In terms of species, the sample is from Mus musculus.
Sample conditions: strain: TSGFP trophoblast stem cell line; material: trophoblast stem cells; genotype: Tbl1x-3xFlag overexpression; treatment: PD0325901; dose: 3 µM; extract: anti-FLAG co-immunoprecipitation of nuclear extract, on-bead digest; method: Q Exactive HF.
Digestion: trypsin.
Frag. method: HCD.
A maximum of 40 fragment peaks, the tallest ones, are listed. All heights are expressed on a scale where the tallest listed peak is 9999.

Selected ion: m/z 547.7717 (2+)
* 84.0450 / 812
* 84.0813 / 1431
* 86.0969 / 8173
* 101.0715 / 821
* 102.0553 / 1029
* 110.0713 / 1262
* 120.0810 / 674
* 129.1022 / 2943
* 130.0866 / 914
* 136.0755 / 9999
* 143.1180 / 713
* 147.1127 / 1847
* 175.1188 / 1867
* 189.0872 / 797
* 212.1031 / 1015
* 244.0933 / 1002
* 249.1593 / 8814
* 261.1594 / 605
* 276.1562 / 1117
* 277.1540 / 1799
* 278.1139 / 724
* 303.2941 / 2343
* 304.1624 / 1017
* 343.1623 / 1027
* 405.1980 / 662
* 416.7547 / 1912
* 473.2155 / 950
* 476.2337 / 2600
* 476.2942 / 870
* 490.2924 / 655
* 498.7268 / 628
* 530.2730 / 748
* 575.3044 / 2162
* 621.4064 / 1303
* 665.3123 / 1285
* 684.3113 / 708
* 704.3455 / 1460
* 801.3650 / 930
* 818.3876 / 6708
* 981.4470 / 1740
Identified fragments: y1 +K = 147.11, y2 +E = 276.16, y3 +E = 405.20, y4 +A = 476.23, y5 +V = 575.30, y6 +E = 704.35, y7 +N = 818.39, y8 +Y = 981.45, b2 +LY = 277.15, y1-H2O = 129.10, y1-NH3 = 130.09, a2 = 249.16, int(NE) = 244.09, int(YN) = 278.11, int(NEV) = 343.16, immonium E-H2O = 84.05, immonium K-NH3 = 84.08, immonium L/I = 86.10, immonium E = 102.06, immonium Y = 136.08
Leading candidate: LYNEVAEEK (confidence 99%)
Mods: none
Chemical formula: C48H75N11O18
Monoisotopic mass: 1093.5292 Da
Precursor mass error: -0.3 ppm
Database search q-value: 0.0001
Protein match: Centrosomal protein of 131 kDa (Cep131, Q62036)
Position in protein: 773-781
Organism: Mus musculus